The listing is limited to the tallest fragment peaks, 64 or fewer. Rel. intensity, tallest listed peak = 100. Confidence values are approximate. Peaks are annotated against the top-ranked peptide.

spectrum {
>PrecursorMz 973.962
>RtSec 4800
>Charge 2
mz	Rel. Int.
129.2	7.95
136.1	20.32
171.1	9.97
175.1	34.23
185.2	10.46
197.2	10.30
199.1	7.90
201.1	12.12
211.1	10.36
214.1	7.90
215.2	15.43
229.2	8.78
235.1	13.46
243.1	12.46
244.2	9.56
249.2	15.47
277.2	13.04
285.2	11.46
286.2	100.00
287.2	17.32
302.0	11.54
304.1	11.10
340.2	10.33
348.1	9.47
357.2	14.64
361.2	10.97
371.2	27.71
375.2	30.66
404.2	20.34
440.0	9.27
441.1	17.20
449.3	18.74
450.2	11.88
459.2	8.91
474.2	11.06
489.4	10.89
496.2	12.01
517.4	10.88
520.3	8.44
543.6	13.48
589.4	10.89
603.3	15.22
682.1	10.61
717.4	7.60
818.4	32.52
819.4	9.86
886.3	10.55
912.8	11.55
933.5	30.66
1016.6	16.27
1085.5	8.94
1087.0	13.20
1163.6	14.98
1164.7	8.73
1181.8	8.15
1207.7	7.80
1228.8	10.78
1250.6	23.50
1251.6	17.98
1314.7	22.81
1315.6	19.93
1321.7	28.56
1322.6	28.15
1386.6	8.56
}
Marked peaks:
136.1 → Y immonium
171.1 → b2
175.1 → y1
286.2 → b3
304.1 → y2
357.2 → y3-H2O
371.2 → a4
375.2 → y3
589.4 → y5
717.4 → y6
818.4 → y7
819.4 → y7 isotope
933.5 → y8
1314.7 → y11
1315.6 → y11 isotope
Suggested sequence: IGDLYASFM(ox)DTQTIAER
Match probability: 99%
Mods: oxidation on M9
Formula: C84H131N21O30S
Calculated monoisotopic mass: 1945.9091 Da
Share of listed intensity explained: 38%
Cleavages seen: 10 of 16
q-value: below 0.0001
Protein match: PgPepO oligopeptidase Metallo peptidase MEROPS family M13 (MSMEI_0227, I7FCS2)
Protein positions: 89-105
Organism: Mycolicibacterium smegmatis
Residues whose order the peaks leave open: I1-G2, L4-A6, S7-M9, T13-I14

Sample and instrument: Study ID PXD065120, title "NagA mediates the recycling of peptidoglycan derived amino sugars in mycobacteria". The sample was obtained from Mycolicibacterium smegmatis. The sample: material: whole cells; medium: Middlebrook 7H9; time: mid-exponential phase (OD600 0.8); genotype: wild type. Protein cleavage by trypsin. Spectrometer: Orbitrap Fusion. Fragments were measured at unit resolution, so match them within 0.5 m/z.